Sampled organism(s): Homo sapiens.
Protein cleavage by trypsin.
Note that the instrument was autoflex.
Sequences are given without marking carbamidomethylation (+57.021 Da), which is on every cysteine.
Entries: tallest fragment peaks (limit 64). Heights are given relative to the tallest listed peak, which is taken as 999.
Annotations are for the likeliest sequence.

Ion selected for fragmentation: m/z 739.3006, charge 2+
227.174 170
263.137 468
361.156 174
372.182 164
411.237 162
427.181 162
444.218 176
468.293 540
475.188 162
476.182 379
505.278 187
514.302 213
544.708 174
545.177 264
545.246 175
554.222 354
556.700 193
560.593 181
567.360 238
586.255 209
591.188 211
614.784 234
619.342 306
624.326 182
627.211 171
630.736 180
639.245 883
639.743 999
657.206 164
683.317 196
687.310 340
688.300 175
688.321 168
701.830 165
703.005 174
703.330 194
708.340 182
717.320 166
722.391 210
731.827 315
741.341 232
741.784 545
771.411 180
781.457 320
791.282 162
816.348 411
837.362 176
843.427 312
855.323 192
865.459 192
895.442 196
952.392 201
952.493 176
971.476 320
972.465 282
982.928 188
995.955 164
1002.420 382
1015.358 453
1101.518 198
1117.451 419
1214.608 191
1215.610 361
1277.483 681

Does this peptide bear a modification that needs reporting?
Negative.

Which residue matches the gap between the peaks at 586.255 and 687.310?
A difference of 101.055 is observed; it matches threonine (T), residue mass 101.048.

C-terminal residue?
Phenylalanine [F].

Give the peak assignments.
y2 at 263.14, y5 at 586.26, y6 at 687.31, y7 at 816.35, y8 at 1002.42, y9 at 1117.45, y10 at 1277.48, y10 2+ at 639.25, b3 at 361.16, b4 at 476.18, y10 2+ isotope at 639.74

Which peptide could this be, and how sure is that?
TVCDWETGHEPF
Confidence in the match: firm, 99%

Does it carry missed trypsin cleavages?
Count: 0.